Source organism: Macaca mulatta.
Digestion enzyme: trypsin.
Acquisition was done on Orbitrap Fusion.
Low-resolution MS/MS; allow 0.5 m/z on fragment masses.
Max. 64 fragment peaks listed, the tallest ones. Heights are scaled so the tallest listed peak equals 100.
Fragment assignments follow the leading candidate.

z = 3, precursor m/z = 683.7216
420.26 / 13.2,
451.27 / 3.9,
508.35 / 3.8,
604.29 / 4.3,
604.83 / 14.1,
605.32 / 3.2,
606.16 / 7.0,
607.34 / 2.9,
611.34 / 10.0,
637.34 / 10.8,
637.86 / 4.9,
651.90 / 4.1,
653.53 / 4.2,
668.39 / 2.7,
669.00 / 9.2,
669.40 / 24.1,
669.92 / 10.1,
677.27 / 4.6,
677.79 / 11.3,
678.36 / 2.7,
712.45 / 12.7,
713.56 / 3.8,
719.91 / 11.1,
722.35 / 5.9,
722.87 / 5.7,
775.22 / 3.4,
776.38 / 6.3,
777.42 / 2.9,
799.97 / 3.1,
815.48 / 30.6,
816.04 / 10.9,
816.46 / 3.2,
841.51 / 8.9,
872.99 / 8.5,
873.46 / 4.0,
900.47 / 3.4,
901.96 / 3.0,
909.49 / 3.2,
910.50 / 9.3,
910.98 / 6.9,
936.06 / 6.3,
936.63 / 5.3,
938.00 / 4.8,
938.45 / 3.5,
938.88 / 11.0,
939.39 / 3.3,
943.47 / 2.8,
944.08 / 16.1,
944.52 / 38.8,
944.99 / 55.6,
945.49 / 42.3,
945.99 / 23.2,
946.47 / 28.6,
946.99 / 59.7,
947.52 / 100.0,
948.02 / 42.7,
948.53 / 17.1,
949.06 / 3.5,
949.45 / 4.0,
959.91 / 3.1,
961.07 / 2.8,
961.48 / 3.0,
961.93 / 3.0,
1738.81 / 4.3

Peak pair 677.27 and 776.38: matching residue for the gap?
A residue mass of 99.07, that of valine (V), matches the observed gap of 99.11.

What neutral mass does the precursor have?
Neutral mass: 2048.143 Da; formula: (m/z − 1.00728) × 3.

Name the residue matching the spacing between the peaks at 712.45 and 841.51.
Observed 129.06, residue mass 129.04, matched to glutamate (E).

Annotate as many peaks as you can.
420.26 -> b(1), 451.27 -> y(1), 604.83 -> b(6)++, 611.34 -> y(2), 637.34 -> y(5)++, 669.40 -> b(7)++, 677.27 -> b(4), 677.79 -> precursor-H2O+++, 712.45 -> y(3), 719.91 -> b(8)++, 776.38 -> b(5), 777.42 -> b(5) M+1, 799.97 -> b(9)++, 815.48 -> y(9)++, 841.51 -> y(4)

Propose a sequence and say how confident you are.
[TMTpro]-DGEAVK[TMTpro]ETC[Carbamidomethyl]K[TMTpro]
Confidence in the match: 99%
Competing matches: none in contention

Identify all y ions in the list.
y1, y2, y3, y4, y5 and y9.